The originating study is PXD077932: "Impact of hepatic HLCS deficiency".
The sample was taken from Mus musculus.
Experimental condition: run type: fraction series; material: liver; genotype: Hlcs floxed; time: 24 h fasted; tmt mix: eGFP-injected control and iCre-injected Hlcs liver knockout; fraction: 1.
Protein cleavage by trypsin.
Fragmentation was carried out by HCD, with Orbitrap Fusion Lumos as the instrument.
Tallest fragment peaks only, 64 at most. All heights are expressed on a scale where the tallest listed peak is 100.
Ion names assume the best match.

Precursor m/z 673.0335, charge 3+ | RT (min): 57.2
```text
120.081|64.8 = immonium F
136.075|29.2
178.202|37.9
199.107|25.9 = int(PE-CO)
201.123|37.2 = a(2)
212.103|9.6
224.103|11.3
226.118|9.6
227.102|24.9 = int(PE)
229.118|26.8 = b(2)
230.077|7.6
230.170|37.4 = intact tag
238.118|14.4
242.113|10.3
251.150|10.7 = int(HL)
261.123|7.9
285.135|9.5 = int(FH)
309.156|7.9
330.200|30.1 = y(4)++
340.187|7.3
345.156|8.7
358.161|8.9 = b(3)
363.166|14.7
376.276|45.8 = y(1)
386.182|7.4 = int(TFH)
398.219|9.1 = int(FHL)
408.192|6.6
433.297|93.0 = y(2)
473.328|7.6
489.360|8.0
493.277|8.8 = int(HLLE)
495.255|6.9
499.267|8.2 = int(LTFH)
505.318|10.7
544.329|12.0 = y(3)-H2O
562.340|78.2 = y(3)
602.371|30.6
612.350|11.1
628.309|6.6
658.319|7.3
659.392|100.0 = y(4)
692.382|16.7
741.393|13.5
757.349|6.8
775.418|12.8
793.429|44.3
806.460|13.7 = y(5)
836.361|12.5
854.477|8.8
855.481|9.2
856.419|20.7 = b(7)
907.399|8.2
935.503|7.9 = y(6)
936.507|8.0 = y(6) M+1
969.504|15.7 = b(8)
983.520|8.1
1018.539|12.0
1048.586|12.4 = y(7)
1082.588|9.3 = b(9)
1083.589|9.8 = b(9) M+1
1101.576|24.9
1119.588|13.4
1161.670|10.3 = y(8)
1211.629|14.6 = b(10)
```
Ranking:
- VEELTFHLLEFPEGK(tmt) [confident, 99%]
Formula: C92[13C]4H146N19[15N]O27; Monoisotopic mass: 2016.0771 Da; Error: +0.8 ppm; Matched intensity: 62%; Cleavages seen: 10 of 14; Protein match: Calcium-independent phospholipase A2-gamma (Pnpla8, Q8K1N1); Protein's organism: Mus musculus; Measured neutral mass: 2016.079 Da; Order not shown by the fragments: V1-E2, L4-H7